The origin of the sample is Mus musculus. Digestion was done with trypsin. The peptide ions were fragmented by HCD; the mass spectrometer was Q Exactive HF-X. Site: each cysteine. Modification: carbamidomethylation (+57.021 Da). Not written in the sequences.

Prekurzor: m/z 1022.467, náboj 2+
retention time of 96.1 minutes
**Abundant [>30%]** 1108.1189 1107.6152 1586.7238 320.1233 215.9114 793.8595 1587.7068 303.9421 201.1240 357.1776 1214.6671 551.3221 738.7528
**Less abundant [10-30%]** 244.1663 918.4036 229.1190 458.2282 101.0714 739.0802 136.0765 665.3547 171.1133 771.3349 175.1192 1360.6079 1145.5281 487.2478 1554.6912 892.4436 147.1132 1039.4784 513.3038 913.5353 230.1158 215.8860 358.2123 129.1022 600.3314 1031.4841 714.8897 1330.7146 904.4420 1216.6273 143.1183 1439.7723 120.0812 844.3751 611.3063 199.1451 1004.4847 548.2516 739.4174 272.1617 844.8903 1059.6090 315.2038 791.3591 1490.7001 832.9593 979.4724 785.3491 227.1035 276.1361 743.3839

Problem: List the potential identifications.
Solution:
* DLQTPESQNLFCCLYR: very strong

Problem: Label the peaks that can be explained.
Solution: 101.0714: imm(Q), 120.0812: imm(F), 136.0765: imm(Y), 175.1192: y1, 201.1240: a2, 229.1190: b2, 357.1776: b3, 458.2282: b4, 611.3063: y4, 771.3349: y5, 785.3491: y12-NH3²⁺, 793.8595: y12²⁺, 844.3751: y13²⁺, 918.4036: y6, 1031.4841: y7, 1145.5281: y8, 1360.6079: y10, 1586.7238: y12